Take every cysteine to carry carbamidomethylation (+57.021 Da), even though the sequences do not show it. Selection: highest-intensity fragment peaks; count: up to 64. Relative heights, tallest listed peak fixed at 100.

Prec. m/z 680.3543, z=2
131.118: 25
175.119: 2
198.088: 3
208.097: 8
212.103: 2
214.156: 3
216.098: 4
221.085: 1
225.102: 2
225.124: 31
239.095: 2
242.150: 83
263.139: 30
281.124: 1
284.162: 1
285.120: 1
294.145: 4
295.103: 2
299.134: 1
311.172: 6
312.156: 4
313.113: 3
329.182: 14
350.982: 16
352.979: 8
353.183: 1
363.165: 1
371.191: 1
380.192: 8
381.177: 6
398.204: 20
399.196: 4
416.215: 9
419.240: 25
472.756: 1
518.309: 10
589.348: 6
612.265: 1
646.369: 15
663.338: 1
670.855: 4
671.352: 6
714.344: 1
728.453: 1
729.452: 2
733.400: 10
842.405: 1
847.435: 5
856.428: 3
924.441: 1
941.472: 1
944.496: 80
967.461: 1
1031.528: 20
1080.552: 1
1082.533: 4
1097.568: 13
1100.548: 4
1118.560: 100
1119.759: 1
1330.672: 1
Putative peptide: LQSSPNSGAVRPF
Chance of being right: 99%
Other contenders: none found
Molecular formula: C59H94N18O19 | Calculated monoisotopic mass: 1358.6943 Da | Error: -0.2 ppm | Intensity explained: 82% | Protein: Coiled-coil domain-containing protein 60 (CCDC60, Q8IWA6) | Observed mass: 1358.694 Da | Order taken from the database: L1-Q2, P12-F13
Annotated peaks:
ion	m/z
internal-QS-H2O	198.09
internal-PN	212.10
a(2)	214.16
internal-QS	216.10
b(2)-NH3	225.12
b(2)	242.15
y(2)	263.14
internal-SPN-H2O	281.12
internal-SPN	299.13
b(3)-H2O	311.17
b(3)-NH3	312.16
b(3)	329.18
b(4)-H2O	398.20
b(4)	416.22
y(3)	419.24
y(9)^2	472.76
y(4)	518.31
y(5)	589.35
y(6)	646.37
prec-H2O^2	671.35
b(7)	714.34
y(7)	733.40
b(9)	842.41
y(8)	847.44
b(10)-NH3	924.44
b(10)	941.47
y(9)	944.50
y(10)	1031.53
b(11)-NH3	1080.55
b(11)	1097.57
y(11)-H2O	1100.55
y(11)	1118.56

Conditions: The sample is from Homo sapiens. Fragmentation used: HCD.